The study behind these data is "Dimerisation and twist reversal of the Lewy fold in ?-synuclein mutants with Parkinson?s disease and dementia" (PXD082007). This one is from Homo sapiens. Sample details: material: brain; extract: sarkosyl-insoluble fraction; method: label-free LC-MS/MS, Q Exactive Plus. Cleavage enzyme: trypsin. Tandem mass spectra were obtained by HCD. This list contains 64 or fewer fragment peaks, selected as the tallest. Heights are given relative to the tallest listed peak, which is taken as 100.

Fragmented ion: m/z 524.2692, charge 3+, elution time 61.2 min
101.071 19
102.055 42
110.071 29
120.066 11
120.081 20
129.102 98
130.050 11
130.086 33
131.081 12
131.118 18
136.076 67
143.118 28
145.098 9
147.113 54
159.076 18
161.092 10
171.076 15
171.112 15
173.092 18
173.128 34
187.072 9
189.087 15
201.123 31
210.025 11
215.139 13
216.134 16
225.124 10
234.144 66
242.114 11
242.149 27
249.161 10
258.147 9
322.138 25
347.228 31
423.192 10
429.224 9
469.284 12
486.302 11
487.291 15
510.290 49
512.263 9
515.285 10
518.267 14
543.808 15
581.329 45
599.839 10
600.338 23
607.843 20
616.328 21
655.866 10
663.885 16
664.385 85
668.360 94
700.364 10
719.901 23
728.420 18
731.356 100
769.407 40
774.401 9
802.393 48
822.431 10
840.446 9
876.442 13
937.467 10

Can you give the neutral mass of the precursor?
1569.786 Da, from (m/z − 1.00728) × 3.

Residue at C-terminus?
Lysine, symbol K.

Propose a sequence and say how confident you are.
KGLSTEDATSAYISK
Confidence: high, 99%

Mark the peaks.
102.055 is E immonium; 129.102 is y_1-H2O; 130.086 is y_1-NH3; 131.081 is internal-SA-CO; 136.076 is Y immonium; 143.118 is internal-GL-CO; 145.098 is internal-AT-CO; 147.113 is y_1; 159.076 is internal-SA; 161.092 is internal-ST-CO; 171.076 is internal-ST-H2O; 171.112 is internal-GL; 173.092 is internal-AT; 173.128 is internal-LS-CO; 187.072 is internal-DA; 189.087 is internal-ST; 201.123 is internal-LS; 216.134 is y_2-H2O; 234.144 is y_2; 322.138 is internal-SAY; 347.228 is y_3; 487.291 is b_5; 510.290 is y_4; 518.267 is prec-H2O 3+; 581.329 is y_5; 616.328 is b_6; 668.360 is y_6; 731.356 is b_7; 769.407 is y_7; 774.401 is a_8; 802.393 is b_8; 822.431 is y_8-H2O; 840.446 is y_8; 937.467 is y_9-H2O

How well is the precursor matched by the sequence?
Compared with the calculated m/z (524.2701), the error amounts to -1.8 ppm.

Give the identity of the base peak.
At m/z 731.356 the ion is b_7, which denotes the first 7 residues (KGLSTED), charge 1+.